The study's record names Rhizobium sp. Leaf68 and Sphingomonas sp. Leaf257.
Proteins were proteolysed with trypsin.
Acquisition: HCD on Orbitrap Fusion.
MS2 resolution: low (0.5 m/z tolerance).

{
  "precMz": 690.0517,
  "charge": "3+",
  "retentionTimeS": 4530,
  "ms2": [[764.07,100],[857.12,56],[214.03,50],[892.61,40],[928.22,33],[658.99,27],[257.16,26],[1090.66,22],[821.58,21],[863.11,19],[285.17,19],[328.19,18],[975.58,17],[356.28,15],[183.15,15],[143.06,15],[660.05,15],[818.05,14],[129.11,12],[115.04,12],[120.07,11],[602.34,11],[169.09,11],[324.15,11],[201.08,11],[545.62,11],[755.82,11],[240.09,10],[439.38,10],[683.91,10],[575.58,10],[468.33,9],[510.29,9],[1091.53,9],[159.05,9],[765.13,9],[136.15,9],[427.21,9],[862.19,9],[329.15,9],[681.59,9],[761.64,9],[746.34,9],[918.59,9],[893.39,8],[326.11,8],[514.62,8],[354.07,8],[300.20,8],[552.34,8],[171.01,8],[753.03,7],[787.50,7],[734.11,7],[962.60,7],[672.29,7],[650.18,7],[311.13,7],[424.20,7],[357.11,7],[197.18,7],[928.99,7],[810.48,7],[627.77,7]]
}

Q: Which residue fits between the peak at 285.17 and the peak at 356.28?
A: Gap: 71.11 | Match: alanine (A) | Residue mass: 71.04

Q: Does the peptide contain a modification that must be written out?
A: None to report.

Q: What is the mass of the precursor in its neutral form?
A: Taking the proton mass 1.00728 off the m/z and then multiplying by 3 gives 2067.133 Da.

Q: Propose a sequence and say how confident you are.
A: GGVAAADPILIDTSKNVITGR 0.99

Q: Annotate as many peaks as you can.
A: 764.07 (y14 2+), 857.12 (y16 2+), 214.03 (b3 or y2-H2O), 892.61 (y17 2+), 928.22 (y18 2+), 658.99 (y12 2+), 257.16 (a4), 1090.66 (y10), 821.58 (y15 2+), 285.17 (b4), 328.19 (a5), 975.58 (y9), 356.28 (b5), 115.04 (b2), 602.34 (y11 2+), 545.62 (y10 2+ or y5), 1091.53 (y10 isotope), 427.21 (b6), 787.50 (y7), 424.20 (b10-H2O 2+)